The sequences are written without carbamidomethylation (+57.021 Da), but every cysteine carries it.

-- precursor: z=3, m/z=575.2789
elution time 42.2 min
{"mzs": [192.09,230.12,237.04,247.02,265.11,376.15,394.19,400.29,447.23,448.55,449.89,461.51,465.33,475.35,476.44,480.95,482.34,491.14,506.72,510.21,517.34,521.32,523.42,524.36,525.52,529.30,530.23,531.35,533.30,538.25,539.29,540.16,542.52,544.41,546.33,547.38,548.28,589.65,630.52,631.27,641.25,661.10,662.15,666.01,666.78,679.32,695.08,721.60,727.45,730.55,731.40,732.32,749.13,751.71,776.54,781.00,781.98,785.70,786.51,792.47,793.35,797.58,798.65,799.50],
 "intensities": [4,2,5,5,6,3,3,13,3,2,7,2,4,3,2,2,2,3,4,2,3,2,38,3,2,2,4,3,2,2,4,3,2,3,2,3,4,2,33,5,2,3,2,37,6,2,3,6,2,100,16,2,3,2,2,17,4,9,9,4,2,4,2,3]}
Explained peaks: 799.50 y7, 400.29 y7^2, 523.42 y9^2, 630.52 y11^2, 666.01 y12^2, 730.55 y13^2, 781.00 y14^2, 265.11 b2, 394.19 b3, 465.33 b4, 679.32 b6
Potential peptides:
#1 YTEADVFVPCGGRPR 0.99
Chemical formula: C75H114N22O23S; Matched intensity: 58%; Observed mass: 1722.815 Da; Order taken from the database: D5-V6, F7-V8, P9-R15

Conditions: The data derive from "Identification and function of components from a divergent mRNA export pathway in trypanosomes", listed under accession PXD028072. The sample was taken from Trypanosoma cruzi Dm28c. Conditions of this sample: strain: Dm28c; genotype: wild type. Digestion was done with trypsin. The instrument used was LTQ Orbitrap XL ETD. Low-resolution MS/MS; allow 0.5 m/z on fragment masses.